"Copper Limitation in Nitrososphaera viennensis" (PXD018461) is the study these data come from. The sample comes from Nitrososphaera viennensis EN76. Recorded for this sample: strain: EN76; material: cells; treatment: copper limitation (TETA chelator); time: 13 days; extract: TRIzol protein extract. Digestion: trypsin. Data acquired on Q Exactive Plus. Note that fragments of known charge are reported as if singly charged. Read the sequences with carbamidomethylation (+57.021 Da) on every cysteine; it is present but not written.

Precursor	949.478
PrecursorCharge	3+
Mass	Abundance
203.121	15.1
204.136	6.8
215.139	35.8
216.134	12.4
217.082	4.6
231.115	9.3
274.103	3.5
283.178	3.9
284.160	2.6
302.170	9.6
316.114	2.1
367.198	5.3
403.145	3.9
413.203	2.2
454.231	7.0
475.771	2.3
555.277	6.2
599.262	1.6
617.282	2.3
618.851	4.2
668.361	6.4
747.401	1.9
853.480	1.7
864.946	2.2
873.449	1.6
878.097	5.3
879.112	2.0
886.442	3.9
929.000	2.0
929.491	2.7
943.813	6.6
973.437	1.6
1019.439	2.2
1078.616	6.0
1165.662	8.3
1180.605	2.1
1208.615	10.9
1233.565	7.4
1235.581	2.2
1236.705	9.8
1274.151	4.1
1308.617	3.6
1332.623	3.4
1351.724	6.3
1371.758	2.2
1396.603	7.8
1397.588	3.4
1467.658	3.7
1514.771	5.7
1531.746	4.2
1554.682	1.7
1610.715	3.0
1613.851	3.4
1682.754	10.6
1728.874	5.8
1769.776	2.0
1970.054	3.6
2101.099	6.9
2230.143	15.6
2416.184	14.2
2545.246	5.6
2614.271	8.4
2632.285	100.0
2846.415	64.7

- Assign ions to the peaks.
  2632.285: y24, 2846.415: prec, 215.139: b2, 2230.143: y20, 2416.184: y22, 216.134: internal SK, 1208.615: y22(2+), 1236.705: y12, 302.170: b3, 2614.271: y24-H2O, 1165.662: y11, 1233.565: b11, 454.231: y4, 2101.099: y19, 204.136: y2, 943.813: prec-NH3(3+), 668.361: y6, 1351.724: y13, 555.277: y5, 1078.616: y10, 1728.874: y16, 1514.771: y14, 2545.246: y23, 367.198: y3, 878.097: y24(3+), 217.082: internal SE, 618.851: y12(2+), 403.145: internal SEGE, 283.178: internal KPG, 1970.054: y18, 274.103: internal SEG, 1332.623: b12, 1613.851: y15, 1610.715: b14, 284.160: b3-H2O, 475.771: y9(2+), 617.282: b6, 413.203: b4-H2O, 864.946: y16(2+), 316.114: internal EGE, 929.000: y17(2+), 853.480: y8, 599.262: b6-H2O

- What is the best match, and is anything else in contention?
  TISEGEEMLKDVYDASKPGKLTSYGK, very strong